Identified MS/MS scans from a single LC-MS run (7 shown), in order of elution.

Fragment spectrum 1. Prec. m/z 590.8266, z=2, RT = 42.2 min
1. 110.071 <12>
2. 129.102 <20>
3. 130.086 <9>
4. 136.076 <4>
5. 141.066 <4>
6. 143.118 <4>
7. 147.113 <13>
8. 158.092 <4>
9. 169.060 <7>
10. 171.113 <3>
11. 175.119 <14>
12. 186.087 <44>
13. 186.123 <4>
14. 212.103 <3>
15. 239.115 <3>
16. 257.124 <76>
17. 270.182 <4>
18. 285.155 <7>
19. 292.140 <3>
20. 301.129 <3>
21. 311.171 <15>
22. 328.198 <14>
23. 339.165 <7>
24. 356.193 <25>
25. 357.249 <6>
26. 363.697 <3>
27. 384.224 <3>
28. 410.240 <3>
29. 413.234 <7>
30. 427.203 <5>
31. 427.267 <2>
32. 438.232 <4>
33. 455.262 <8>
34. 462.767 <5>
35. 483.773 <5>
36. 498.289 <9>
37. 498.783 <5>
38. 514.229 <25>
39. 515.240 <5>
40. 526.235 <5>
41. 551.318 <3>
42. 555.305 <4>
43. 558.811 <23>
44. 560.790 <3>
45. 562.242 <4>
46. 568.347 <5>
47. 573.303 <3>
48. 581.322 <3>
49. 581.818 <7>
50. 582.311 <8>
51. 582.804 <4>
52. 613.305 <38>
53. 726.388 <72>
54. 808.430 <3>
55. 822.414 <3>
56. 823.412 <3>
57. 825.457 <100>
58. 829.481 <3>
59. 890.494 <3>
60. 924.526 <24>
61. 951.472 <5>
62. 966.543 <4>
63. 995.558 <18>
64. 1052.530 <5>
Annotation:
| m/z | ion |
|---|---|
| 110.071 | imm. H |
| 143.118 | int AV-CO |
| 158.092 | a2+ |
| 169.060 | b2-NH3+ |
| 171.113 | int AV |
| 175.119 | y1+ |
| 186.087 | b2+ |
| 239.115 | b3-H2O+ |
| 257.124 | b3+ |
| 270.182 | int AVV |
| 285.155 | int NAV |
| 328.198 | a4+ |
| 339.165 | b4-NH3+ |
| 356.193 | b4+ |
| 363.697 | y6++ |
| 384.224 | int NAVV |
| 413.234 | y7++ |
| 427.203 | y3+ |
| 427.267 | a5+ |
| 438.232 | b5-NH3+ |
| 455.262 | b5+ |
| 462.767 | y8++ |
| 498.289 | y9++ |
| 551.318 | b6-NH3+ |
| 555.305 | y10++ |
| 568.347 | b6+ |
| 581.818 | precursor-H2O++ |
| 582.311 | precursor-NH3++ |
| 613.305 | y5+ |
| 726.388 | y6+ |
| 808.430 | y7-NH3+ |
| 825.457 | y7+ |
| 924.526 | y8+ |
| 995.558 | y9+ |
Top hit: ANAVVLVSHDR
P(correct): 99%
PTMs: none; Elemental formula: C50H85N17O16; Mass error: +2.2 ppm; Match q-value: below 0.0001; Residues whose order the peaks leave open: V7-S8, H9-D10

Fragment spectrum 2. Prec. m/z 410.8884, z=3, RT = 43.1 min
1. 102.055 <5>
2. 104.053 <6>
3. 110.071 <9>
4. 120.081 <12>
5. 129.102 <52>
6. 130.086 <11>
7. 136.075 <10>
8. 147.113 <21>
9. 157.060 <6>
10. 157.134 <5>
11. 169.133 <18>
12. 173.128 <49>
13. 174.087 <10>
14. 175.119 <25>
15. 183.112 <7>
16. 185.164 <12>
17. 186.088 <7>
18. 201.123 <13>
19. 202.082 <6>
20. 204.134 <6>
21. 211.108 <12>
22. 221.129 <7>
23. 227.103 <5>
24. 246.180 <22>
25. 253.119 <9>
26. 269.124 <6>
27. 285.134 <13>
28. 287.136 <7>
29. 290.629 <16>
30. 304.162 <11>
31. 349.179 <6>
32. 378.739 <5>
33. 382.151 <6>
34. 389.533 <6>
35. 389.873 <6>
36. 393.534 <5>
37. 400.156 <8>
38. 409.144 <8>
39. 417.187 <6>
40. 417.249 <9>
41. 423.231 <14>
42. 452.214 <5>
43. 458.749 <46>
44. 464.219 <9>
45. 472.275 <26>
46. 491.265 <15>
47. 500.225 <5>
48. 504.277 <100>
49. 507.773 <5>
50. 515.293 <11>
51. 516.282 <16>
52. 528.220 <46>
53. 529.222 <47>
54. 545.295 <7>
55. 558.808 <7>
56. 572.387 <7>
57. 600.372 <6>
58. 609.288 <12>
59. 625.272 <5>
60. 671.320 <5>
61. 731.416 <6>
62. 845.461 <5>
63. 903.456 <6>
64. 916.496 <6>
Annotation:
| m/z | ion |
|---|---|
| 102.055 | imm. E |
| 104.053 | imm. M |
| 129.102 | y1-H2O+ |
| 130.086 | y1-NH3+ |
| 147.113 | y1+ |
| 174.087 | a2+ |
| 202.082 | b2+ |
| 246.180 | y2+ |
| 423.231 | y7++ |
| 458.749 | y8++ |
| 472.275 | y4+ |
| 515.293 | y9++ |
| 558.808 | y10++ |
| 600.372 | y5+ |
| 731.416 | y6+ |
| 845.461 | y7+ |
| 916.496 | y8+ |
Top hit: NSLANMKPEVK
P(correct): 99%
PTMs: none; Elemental formula: C52H91N15O17S; Mass error: -0.4 ppm; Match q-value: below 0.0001; Residues whose order the peaks leave open: P8-E9
Another precursor seems to contribute: FHDQPVSIER (3+), giving y1+ 175.119, b2+ 285.134, y2+ 304.162, y3+ 417.249, y4+ 504.277, b4+ 528.220, b5+ 625.272

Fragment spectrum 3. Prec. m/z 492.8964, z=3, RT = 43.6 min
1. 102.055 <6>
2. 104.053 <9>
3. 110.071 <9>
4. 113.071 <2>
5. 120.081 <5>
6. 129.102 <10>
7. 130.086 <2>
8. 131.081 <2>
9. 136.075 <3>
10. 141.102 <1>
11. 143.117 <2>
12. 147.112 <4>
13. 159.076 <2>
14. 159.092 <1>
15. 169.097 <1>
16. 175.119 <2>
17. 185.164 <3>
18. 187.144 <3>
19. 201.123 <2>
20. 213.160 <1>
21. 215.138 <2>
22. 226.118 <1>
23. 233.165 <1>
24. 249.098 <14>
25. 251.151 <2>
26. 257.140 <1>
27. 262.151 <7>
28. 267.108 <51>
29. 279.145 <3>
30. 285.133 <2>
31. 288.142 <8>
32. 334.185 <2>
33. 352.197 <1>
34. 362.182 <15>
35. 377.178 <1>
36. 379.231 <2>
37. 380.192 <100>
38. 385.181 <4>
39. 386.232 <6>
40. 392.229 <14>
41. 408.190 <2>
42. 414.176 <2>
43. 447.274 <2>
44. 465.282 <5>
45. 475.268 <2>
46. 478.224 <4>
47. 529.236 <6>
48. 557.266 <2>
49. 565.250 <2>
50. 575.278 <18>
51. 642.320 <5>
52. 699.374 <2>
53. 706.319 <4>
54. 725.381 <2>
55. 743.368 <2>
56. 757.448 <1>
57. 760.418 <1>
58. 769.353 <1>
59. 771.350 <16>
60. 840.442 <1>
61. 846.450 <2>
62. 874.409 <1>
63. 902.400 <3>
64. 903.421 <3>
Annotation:
| m/z | ion |
|---|---|
| 102.055 | imm. E |
| 104.053 | imm. M |
| 175.119 | y1+ |
| 262.151 | y2+ |
| 288.142 | y5++ |
| 377.178 | y3+ |
| 478.224 | y4+ |
| 529.236 | b4+ |
| 557.266 | y5-H2O+ |
| 575.278 | y5+ |
| 642.320 | b5+ |
| 706.319 | y6+ |
| 874.409 | a7+ |
| 902.400 | b7+ |
Top hit: NREEIEMPTDSR
P(correct): 99%
PTMs: none; Elemental formula: C58H97N19O24S; Mass error: -0.1 ppm; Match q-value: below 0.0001; Residues whose order the peaks leave open: N1-E4

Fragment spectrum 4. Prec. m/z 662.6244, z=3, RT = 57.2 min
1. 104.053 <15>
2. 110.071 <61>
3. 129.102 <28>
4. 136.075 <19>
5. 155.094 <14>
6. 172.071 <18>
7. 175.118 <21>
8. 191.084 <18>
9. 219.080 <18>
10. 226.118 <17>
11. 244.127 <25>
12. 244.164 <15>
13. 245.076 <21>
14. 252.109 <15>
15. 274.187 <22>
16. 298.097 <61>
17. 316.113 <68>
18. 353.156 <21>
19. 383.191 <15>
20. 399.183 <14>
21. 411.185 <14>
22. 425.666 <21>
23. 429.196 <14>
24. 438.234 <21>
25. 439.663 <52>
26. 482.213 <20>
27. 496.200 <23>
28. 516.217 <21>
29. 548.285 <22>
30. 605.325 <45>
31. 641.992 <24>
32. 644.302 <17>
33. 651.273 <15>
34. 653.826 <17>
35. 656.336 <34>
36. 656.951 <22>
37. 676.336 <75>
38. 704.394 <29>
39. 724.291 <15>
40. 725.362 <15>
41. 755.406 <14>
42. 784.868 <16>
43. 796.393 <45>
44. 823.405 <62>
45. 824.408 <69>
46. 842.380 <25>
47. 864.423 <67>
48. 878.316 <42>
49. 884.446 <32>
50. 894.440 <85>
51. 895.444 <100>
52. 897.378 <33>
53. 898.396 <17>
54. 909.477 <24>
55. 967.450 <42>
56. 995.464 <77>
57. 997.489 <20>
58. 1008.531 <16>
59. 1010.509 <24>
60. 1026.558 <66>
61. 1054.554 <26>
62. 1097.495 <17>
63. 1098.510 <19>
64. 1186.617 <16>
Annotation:
| m/z | ion |
|---|---|
| 104.053 | imm. M |
| 110.071 | imm. H |
| 172.071 | b2+ |
| 175.118 | y1+ |
| 439.663 | b8++ |
| 496.200 | b9++ |
| 605.325 | y5+ |
| 656.951 | precursor-NH3+++ |
| 704.394 | y6+ |
| 784.868 | y13++ |
| 842.380 | y14++ |
| 864.423 | y7+ |
| 878.316 | b8+ |
| 897.378 | b16-H2O++ |
| 995.464 | y8+ |
Top hit: NGMDHADHIMC[Carbamidomethyl]VSELTR
P(correct): 99%
PTMs: carbamidomethylation on C11; Elemental formula: C79H128N26O28S3; Mass error: -2.0 ppm; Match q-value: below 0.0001; Residues whose order the peaks leave open: N1-G2, H5-H8, S13-T16
Another precursor seems to contribute: EDAIAFGATGGTGR (2+), giving b2+ 245.076, b3+ 316.113, b4+ 429.196, y8+ 676.336, y9+ 823.405, y10+ 894.440

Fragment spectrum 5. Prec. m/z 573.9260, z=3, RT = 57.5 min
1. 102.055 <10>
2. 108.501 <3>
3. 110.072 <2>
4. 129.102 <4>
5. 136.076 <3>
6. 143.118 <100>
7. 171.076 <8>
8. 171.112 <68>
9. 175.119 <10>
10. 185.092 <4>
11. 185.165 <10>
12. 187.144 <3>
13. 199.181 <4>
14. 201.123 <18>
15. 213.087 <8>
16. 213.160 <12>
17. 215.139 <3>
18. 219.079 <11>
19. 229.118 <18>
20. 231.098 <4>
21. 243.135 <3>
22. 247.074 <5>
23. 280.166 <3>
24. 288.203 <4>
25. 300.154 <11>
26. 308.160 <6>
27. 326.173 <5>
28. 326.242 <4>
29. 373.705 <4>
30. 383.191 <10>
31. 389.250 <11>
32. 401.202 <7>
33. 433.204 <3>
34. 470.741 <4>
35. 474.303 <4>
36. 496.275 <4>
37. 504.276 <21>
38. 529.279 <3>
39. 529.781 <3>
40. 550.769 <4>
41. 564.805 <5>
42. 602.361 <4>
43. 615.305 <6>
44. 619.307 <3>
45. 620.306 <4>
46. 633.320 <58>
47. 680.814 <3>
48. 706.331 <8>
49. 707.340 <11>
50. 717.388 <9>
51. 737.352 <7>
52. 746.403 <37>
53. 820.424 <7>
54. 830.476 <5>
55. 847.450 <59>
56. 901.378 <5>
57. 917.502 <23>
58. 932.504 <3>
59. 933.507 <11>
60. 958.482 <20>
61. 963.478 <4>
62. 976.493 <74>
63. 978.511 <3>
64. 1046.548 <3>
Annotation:
| m/z | ion |
|---|---|
| 102.055 | imm. E |
| 110.072 | imm. H |
| 175.119 | y1+ |
| 219.079 | a2+ |
| 247.074 | b2+ |
| 308.160 | y5-H2O++ |
| 433.204 | y3+ |
| 550.769 | y10++ |
| 615.305 | y5-H2O+ |
| 633.320 | y5+ |
| 680.814 | y12++ |
| 737.352 | y13++ |
| 963.478 | y9+ |
Top hit: DMLMEHGATTSLEER
P(correct): 99%
PTMs: none; Elemental formula: C69H114N20O27S2; Mass error: -2.4 ppm; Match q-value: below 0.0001; Residues whose order the peaks leave open: D1-M2, M4-E5, G7-T10, S11-L12
Another precursor seems to contribute: AVETLEDTLR (2+), giving b2+ 171.112, y2+ 288.203, b3+ 300.154, y3+ 389.250, b4+ 401.202, y4+ 504.276, y6+ 746.403, y7+ 847.450, y8+ 976.493

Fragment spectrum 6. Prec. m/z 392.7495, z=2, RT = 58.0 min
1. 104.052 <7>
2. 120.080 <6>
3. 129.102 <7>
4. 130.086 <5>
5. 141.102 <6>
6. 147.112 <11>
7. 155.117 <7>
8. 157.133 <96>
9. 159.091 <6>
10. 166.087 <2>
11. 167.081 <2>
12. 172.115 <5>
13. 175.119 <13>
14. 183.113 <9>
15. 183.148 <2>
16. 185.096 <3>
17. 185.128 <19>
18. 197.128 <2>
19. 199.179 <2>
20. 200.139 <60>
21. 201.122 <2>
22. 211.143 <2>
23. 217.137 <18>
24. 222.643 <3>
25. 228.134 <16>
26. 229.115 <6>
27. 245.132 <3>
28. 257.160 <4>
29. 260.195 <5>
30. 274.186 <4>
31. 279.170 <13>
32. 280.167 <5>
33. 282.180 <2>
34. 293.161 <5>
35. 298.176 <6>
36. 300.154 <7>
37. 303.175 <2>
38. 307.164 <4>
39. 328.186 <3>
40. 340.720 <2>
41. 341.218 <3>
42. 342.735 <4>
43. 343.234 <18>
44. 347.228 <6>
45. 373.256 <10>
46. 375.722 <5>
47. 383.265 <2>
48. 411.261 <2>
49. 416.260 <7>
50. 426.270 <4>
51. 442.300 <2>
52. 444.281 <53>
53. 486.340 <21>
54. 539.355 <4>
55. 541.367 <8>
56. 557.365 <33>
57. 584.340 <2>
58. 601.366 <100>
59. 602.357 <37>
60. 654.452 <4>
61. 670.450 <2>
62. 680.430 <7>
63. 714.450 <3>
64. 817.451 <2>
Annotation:
| m/z | ion |
|---|---|
| 129.102 | y1-H2O+ |
| 130.086 | y1-NH3+ |
| 147.112 | y1+ |
| 200.139 | a2+ |
| 222.643 | y4++ |
| 228.134 | b2+ |
| 260.195 | y2+ |
| 280.167 | int IPS-H2O |
| 298.176 | int IPS |
| 341.218 | b3+ |
| 347.228 | y3+ |
| 411.261 | int IIPS |
| 426.270 | y4-H2O+ |
| 444.281 | y4+ |
| 539.355 | y5-H2O+ |
| 557.365 | y5+ |
| 670.450 | y6+ |
Top hit: NIIPSIK
P(correct): 99%
PTMs: none; Elemental formula: C36H65N9O10; Mass error: -1.3 ppm; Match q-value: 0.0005; Residues whose order the peaks leave open: none

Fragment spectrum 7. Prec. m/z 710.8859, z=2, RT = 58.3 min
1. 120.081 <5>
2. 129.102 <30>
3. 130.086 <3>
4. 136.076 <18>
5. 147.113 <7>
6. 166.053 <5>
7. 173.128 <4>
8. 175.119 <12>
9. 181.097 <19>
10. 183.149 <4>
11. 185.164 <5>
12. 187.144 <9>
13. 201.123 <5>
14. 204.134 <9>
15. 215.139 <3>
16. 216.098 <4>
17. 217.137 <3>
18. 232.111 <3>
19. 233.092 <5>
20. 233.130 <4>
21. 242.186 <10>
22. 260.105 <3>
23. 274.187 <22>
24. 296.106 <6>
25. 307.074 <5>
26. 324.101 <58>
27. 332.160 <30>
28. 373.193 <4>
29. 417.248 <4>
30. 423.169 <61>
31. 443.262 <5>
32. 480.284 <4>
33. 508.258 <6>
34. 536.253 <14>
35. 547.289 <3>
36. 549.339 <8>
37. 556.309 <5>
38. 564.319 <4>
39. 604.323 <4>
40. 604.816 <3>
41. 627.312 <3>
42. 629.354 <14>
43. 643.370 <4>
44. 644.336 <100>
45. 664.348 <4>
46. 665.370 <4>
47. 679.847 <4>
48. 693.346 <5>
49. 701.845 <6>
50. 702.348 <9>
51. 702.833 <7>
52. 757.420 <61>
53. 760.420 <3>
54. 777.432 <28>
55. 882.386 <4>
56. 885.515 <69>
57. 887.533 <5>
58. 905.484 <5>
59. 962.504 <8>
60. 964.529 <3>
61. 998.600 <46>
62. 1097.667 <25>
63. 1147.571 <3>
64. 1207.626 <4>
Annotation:
| m/z | ion |
|---|---|
| 136.076 | imm. Y |
| 175.119 | y1+ |
| 232.111 | int C[Carbamidomethyl]V-CO |
| 242.186 | int IK |
| 260.105 | int C[Carbamidomethyl]V |
| 274.187 | y2+ |
| 296.106 | a2+ |
| 324.101 | b2+ |
| 373.193 | int C[Carbamidomethyl]VI |
| 423.169 | b3+ |
| 443.262 | y8++ |
| 508.258 | a4+ |
| 536.253 | b4+ |
| 547.289 | y5+ |
| 549.339 | y10++ |
| 627.312 | y6-NH3+ |
| 629.354 | y11++ |
| 644.336 | y6+ |
| 664.348 | b5+ |
| 757.420 | y7+ |
| 777.432 | b6+ |
| 885.515 | y8+ |
| 998.600 | y9+ |
| 1097.667 | y10+ |
| 1147.571 | b10+ |
Top hit: YC[Carbamidomethyl]VIKLPSGEVR
P(correct): 99%
PTMs: carbamidomethylation on C2; Elemental formula: C63H105N17O18S; Mass error: +2.0 ppm; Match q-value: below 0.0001; Residues whose order the peaks leave open: S8-E10

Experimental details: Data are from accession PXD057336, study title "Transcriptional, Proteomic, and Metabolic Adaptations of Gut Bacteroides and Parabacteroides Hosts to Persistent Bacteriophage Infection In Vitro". The proteins underwent trypsin digestion. Instrument: Orbitrap Exploris 480, HCD.